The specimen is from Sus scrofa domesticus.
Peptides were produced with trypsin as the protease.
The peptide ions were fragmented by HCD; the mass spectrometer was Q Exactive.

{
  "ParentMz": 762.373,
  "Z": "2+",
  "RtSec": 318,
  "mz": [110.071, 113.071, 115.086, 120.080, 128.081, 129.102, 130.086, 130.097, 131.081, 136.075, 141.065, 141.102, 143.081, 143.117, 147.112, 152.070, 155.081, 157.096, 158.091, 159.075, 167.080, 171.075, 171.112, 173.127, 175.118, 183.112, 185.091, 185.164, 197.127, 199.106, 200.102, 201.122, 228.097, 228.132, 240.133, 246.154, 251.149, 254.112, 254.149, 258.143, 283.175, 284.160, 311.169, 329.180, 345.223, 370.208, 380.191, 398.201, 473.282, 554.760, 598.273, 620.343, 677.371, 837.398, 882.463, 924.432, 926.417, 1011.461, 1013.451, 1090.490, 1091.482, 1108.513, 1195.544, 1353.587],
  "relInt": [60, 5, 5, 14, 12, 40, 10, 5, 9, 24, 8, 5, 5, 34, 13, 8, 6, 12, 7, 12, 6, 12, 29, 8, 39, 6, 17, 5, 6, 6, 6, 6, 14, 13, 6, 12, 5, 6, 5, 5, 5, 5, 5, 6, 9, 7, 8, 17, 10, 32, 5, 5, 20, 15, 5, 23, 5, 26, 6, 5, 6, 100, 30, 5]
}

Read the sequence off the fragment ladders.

The precursor at m/z 762.373, charge 2+, has a neutral mass of 1522.731 Da.

From the C-terminus, the y series, with water plus one proton (19.018) as its origin:
y1 175.118: +156.100 = R
y2 246.154: +71.036 = A
y3 345.223: +99.069 = V
y4 473.282: +128.059 = Q
y5 620.343: +147.061 = F
y6 677.371: +57.028 = G
y7 837.398: +160.027 = C(+57.02)
y8 924.432: +87.034 = S
y9 1011.461: +87.029 = S
y10 1108.513: +97.052 = P
y11 1195.544: +87.031 = S
How far from the last y ion to MH+? 328.19 = a gap of unknown composition

Series: b; read from: N-terminus; start: a proton (1.007):
b2 171.112: +170.105 = tentatively A + V, or G + L/I, order unknown
b3 228.132: +57.020 = G
b4 329.180: +101.048 = T

Reading, N- to C-terminus: (170.105 Da)GTSPSSC(+57.02)GFQVAR (unresolved stretches are given as masses).

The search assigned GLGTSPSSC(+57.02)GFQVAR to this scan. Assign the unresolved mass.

170.105 Da is GL, whose residues add up to 170.106.
Peptide mass: 1522.720 Da (calculated).

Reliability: 90%
Fragment assignments: 175.118 (y1+), 246.154 (y2+), 345.223 (y3+), 473.282 (y4+), 620.343 (y5+), 677.371 (y6+), 837.398 (y7+), 924.432 (y8+), 1011.461 (y9+), 1108.513 (y10+), 554.760 (y10++), 1195.544 (y11+), 598.273 (y11++), 171.112 (b2+), 228.132 (b3+), 329.180 (b4+), 158.091 (y1-NH3+), 1090.490 (y10-H2O+), 1091.482 (y10-NH3+), 311.169 (b4-H2O+), 398.201 (b5-H2O+), 143.117 (a2+), 131.081 (internal GT-CO), 141.065 (internal GT-H2O), 157.096 (internal SP-CO), 159.075 (internal GT), 167.080 (internal SP-H2O), 185.091 (internal SP), 120.080 (imm. F)